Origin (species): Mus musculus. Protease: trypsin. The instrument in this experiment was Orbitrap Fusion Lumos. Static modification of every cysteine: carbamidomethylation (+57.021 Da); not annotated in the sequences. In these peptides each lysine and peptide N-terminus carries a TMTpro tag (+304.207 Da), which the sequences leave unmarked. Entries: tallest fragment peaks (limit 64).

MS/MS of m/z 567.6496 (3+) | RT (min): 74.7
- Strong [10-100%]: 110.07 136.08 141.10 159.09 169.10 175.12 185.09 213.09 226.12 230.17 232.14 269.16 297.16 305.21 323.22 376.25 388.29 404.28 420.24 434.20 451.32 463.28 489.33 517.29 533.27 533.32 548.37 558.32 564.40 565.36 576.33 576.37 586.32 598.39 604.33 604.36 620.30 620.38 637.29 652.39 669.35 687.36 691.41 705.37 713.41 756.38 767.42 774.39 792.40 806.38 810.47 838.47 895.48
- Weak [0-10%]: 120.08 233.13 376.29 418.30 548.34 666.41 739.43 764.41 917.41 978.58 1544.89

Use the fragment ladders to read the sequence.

Precursor (3+) at m/z 567.6496: neutral mass 1699.927 Da.

Here is the y series, read from the C-terminus and starting from water plus a proton (19.018):
y1 451.32: +432.30 = K(+304.21)
y2 598.39: +147.07 = F
y3 713.41: +115.02 = D
y4 810.47: +97.06 = P
Subtracting the last y ion from MH+: 890.46 = a gap (residues unknown)

b-ion series, N-terminus onward, starting at 1.007 (a proton):
b1 420.24: +419.23 = D with the terminal +304.21
b2 517.29: +97.05 = P
b3 604.33: +87.04 = S
b4 705.37: +101.04 = T
b5 792.40: +87.03 = S

The complement of y 810.47 lies 99.07 from b 792.40: V

DPSTSVPDFK matches; calculated mass 1699.928 Da.

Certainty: very strong
Matched peaks: imm F = 120.08; whole tag = 305.21; b1 = 420.24; y1 = 451.32; b2 = 517.29; a3 = 576.33; b3-18 = 586.32; y2 = 598.39; b3 = 604.33; b4-18 = 687.36; b4 = 705.37; y3 = 713.41; a5 = 764.41; b5-18 = 774.39; b5 = 792.40; y4 = 810.47